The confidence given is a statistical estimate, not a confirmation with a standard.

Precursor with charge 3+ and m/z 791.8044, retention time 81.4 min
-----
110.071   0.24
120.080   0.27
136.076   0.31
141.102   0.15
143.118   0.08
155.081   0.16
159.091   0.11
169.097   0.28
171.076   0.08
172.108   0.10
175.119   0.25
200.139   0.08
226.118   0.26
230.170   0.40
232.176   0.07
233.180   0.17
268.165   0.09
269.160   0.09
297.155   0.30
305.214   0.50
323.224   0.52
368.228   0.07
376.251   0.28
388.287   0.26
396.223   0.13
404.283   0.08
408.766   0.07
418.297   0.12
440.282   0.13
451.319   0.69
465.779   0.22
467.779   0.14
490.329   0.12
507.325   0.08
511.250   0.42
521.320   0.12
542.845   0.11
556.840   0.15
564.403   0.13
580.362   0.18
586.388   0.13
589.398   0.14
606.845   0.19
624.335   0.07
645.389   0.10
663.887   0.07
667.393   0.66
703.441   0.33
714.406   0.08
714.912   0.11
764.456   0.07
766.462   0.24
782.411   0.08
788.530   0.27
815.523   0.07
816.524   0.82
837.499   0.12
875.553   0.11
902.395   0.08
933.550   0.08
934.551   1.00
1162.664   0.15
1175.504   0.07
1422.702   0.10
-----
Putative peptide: K[+304.2071]GVNLPGAAVDLPAVSEK[+304.2071] [good, 95%]
Modified residues: a TMTpro tag on K1 and a TMTpro tag on K18 | Formula: C94[13C]14H183N23[15N]4O31 | Calculated mass: 2372.3924 Da | Precursor error: -0.5 ppm | Share of listed intensity explained: 53% | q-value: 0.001 | Neutral mass: 2372.391 Da | Order taken from the database: K1-G2, P6-A8
Annotation:
ion	m/z
internal PGA	226.118
internal LPG	268.165
internal PGAA	297.155
intact tag	305.214
internal PGAAV	396.223
b5^2	408.766
y1	451.319
y6^2	467.779
b2	490.329
internal PGAAVD	511.250
b8^2	521.320
b9^2	556.840
y2	580.362
b3	589.398
b11^2	663.887
y3	667.393
b4	703.441
y4	766.462
a5	788.530
b5	816.524
y5	837.499
y6	934.551
y8	1162.664

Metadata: The sample comes from Homo sapiens. Proteins were subjected to digestion with trypsin. Mass spectrometer Orbitrap Exploris 480, fragmentation HCD.